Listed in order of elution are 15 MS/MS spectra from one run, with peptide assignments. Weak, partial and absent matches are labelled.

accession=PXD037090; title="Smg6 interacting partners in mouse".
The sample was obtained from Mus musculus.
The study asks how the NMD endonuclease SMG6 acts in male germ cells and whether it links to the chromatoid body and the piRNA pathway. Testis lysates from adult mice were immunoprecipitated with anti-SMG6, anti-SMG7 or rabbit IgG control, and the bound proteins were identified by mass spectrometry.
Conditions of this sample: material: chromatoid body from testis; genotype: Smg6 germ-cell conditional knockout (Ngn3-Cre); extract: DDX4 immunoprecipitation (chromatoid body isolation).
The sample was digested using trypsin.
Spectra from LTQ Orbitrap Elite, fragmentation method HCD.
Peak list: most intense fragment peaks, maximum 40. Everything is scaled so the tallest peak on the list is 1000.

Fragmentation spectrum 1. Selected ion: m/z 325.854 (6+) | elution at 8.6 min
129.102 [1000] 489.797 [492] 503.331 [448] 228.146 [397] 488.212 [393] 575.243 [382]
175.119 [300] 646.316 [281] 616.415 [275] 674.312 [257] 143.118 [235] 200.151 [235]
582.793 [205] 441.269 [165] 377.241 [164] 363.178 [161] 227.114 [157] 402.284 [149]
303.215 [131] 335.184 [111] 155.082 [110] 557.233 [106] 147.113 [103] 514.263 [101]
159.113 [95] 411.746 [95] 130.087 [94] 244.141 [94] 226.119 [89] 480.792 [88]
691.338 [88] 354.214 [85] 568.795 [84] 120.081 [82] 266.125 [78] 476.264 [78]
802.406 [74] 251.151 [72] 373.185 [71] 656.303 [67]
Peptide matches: unassigned

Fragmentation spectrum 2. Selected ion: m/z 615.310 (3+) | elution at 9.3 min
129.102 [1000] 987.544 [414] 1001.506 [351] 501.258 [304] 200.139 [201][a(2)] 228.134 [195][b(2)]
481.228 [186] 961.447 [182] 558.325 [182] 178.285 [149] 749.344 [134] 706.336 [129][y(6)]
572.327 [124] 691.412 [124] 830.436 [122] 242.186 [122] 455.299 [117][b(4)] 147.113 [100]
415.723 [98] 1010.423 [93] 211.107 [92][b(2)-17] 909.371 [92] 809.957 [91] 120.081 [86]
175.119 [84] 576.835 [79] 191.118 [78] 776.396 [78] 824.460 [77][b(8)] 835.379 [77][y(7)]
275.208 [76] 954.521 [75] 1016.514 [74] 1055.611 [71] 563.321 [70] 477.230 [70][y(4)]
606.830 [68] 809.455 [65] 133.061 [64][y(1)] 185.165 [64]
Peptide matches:
- NLKVPSGQNAETQKTDN, probable

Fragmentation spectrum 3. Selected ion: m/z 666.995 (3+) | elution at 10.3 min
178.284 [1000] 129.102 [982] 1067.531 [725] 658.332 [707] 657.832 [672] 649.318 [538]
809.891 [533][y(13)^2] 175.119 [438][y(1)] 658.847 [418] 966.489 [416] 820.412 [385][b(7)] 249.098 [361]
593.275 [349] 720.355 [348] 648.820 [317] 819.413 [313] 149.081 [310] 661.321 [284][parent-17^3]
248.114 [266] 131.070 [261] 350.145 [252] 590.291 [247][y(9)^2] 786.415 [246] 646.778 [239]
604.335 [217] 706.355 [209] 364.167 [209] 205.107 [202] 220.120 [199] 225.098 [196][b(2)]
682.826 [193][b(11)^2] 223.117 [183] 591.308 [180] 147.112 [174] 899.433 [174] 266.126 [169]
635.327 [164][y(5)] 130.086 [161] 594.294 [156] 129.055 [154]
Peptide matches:
- SHRPNVELC[Carbamidomethyl]RDNAQFR, probable

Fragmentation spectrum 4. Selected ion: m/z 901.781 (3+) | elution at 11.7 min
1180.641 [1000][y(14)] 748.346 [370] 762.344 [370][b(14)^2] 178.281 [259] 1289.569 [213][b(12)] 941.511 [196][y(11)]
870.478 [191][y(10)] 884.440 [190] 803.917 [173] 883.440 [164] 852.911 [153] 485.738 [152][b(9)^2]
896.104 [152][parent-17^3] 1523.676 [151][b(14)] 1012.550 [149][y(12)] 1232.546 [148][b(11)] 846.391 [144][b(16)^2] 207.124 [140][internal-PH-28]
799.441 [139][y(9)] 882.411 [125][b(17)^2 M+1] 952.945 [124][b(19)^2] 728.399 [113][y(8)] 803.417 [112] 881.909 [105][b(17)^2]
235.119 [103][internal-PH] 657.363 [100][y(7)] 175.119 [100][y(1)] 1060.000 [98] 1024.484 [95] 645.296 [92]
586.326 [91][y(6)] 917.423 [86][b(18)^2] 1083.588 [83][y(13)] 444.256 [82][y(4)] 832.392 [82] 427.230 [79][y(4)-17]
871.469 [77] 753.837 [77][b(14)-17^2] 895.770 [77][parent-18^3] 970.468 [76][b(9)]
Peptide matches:
- HRTASTSTQMMGPHPAAAAAAAAAPATR, confident

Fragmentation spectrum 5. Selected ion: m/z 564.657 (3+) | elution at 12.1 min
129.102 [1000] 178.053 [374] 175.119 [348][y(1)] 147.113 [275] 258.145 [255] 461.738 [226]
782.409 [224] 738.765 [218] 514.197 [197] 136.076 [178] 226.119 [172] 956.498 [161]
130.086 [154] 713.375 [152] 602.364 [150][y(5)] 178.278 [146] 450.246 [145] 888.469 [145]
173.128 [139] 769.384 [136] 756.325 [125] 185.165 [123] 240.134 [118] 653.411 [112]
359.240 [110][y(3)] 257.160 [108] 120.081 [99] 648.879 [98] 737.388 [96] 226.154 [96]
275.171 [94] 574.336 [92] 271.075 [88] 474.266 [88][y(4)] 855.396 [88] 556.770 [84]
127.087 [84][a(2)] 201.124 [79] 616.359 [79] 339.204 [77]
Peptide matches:
- GPNKHTLTQIKDAIR, probable

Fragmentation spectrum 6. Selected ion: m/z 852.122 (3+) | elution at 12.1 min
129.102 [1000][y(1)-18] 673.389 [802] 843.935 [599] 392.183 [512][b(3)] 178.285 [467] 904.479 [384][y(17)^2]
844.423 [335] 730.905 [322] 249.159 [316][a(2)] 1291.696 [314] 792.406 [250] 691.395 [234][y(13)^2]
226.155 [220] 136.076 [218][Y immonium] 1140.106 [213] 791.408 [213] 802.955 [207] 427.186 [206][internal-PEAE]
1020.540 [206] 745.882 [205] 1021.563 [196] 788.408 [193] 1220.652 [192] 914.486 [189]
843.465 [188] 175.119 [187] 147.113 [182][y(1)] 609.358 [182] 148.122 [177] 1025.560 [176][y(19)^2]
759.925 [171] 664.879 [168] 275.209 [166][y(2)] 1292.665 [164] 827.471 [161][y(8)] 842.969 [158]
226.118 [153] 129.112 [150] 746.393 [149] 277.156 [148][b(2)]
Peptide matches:
- IYDLNKPEAEPKEISGHTSGIKK, probable

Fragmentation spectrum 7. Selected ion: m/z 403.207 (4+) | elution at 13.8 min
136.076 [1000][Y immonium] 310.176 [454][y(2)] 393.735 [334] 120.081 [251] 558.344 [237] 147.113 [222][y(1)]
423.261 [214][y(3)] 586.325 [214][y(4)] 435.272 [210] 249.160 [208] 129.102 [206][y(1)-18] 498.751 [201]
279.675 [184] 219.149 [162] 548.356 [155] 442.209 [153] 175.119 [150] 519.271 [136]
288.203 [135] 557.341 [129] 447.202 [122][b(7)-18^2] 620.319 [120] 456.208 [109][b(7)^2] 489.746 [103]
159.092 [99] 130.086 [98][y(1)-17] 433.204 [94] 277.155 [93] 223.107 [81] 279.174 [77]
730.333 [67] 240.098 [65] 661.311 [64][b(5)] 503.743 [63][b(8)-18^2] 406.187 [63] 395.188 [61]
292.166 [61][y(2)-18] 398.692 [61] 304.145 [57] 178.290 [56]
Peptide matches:
- C[Carbamidomethyl]RKESYSIYIYK, confident

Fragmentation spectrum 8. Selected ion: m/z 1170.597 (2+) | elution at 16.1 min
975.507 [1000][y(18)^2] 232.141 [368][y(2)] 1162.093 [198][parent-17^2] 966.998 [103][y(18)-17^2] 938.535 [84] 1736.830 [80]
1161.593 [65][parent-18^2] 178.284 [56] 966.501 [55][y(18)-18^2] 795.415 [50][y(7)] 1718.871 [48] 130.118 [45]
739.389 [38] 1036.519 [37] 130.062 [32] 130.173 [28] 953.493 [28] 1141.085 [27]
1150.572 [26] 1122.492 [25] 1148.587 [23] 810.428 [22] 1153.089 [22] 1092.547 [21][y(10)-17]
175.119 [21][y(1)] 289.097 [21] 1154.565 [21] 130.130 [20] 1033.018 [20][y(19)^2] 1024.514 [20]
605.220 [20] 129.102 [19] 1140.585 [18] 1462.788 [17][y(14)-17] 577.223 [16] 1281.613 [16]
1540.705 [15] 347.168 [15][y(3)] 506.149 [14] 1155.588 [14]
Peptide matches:
- FKDPNC[Carbamidomethyl]VGTVLASRPHTLDGR, probable

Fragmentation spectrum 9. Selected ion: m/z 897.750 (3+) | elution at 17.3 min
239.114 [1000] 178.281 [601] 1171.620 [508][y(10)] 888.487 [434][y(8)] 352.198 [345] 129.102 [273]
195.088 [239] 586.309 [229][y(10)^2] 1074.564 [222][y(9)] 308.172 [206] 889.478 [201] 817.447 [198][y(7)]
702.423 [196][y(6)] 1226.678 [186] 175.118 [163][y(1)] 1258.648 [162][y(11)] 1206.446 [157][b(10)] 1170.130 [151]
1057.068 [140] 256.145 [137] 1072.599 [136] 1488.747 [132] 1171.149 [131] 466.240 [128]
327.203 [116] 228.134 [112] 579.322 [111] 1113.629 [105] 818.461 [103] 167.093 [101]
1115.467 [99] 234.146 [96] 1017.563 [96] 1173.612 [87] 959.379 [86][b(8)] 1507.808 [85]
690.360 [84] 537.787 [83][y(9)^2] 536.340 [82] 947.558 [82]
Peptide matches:
- KLEENDDDSC[Carbamidomethyl]LNSPWADNTALKR, probable

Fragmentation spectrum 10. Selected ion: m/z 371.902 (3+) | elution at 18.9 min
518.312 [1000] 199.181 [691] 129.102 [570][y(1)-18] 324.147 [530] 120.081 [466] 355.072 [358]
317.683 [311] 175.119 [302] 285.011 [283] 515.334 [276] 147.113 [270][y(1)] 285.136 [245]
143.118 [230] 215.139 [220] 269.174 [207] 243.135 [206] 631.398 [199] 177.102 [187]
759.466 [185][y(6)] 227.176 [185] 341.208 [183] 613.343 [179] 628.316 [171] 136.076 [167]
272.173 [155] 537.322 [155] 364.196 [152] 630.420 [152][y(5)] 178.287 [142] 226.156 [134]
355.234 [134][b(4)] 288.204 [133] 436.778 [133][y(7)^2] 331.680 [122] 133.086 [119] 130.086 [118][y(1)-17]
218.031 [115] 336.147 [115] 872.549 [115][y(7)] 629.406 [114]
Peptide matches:
- AGLLELKIEK, probable

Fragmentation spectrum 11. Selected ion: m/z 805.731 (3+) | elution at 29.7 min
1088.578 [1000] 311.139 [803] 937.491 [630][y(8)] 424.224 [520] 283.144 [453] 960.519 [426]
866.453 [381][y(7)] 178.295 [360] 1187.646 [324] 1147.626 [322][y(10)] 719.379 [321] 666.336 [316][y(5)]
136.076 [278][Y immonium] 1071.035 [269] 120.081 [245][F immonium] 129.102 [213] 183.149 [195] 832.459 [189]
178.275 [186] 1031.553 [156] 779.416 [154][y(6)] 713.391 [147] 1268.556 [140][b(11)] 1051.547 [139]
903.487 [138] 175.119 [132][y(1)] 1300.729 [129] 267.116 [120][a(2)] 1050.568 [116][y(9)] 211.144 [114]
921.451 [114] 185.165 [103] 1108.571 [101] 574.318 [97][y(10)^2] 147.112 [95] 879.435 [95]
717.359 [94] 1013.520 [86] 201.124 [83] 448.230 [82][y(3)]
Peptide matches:
- MYQKGQETSTNPIASIFAWSR, probable

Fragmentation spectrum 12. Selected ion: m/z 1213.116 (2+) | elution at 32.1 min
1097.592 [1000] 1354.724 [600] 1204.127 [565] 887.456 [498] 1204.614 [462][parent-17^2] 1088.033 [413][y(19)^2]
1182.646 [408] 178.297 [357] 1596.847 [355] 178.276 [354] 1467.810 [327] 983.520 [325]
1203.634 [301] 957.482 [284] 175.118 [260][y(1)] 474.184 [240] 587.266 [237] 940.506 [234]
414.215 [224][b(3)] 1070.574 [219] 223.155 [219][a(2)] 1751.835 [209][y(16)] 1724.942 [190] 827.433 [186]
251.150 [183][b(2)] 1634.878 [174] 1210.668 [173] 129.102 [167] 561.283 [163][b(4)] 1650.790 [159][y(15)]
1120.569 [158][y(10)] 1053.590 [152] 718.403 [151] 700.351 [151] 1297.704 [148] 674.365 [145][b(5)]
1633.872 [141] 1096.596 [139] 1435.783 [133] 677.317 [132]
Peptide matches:
- HIYFITGETKDQVANSAFVER, probable

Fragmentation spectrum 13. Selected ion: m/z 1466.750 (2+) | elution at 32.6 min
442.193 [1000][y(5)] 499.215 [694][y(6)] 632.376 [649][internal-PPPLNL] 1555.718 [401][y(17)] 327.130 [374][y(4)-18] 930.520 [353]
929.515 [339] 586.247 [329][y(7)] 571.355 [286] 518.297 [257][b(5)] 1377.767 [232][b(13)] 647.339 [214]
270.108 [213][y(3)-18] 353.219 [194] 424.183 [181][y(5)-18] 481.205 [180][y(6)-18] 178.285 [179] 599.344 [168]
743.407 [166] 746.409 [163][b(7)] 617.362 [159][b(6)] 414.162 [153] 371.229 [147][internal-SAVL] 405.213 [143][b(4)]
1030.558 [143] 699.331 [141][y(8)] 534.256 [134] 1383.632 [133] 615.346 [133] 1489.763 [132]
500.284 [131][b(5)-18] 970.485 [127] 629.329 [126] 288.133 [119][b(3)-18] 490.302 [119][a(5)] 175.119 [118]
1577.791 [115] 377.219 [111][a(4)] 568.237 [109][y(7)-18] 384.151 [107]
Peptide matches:
- FSAVLVEPPPLNLPSAGLSSQELSGPGDGP, probable

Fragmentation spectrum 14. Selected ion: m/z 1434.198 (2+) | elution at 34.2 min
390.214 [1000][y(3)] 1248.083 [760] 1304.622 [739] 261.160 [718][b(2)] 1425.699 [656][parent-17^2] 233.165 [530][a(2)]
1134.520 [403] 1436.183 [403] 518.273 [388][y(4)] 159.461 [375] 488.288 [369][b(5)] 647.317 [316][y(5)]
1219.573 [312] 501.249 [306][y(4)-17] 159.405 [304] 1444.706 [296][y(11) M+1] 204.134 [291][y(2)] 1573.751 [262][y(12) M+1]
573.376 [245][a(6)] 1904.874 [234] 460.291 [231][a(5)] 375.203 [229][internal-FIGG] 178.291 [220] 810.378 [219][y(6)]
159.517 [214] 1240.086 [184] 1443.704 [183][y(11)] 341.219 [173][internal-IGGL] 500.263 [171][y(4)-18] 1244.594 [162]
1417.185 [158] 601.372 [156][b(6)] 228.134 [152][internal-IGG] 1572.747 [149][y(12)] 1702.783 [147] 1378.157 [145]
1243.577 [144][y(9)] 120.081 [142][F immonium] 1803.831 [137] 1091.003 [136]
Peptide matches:
- LFIGGLSFETTEESLRNYYEQWGK, probable

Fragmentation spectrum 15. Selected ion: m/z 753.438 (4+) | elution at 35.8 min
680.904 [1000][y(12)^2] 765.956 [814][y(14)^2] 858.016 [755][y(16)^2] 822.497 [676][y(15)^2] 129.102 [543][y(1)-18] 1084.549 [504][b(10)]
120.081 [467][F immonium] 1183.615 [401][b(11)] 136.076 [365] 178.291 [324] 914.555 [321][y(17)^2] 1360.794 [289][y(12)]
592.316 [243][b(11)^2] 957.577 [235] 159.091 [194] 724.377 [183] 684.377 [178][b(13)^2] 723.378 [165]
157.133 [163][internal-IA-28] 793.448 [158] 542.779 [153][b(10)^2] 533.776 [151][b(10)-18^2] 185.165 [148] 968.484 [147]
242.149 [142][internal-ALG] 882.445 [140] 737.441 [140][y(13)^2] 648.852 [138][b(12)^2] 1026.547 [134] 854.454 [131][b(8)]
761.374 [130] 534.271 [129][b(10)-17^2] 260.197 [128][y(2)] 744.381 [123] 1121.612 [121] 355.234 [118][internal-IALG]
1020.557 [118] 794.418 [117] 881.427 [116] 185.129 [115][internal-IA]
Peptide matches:
- KLPGEVTETEVIALGLPFGKVTNILMLK, probable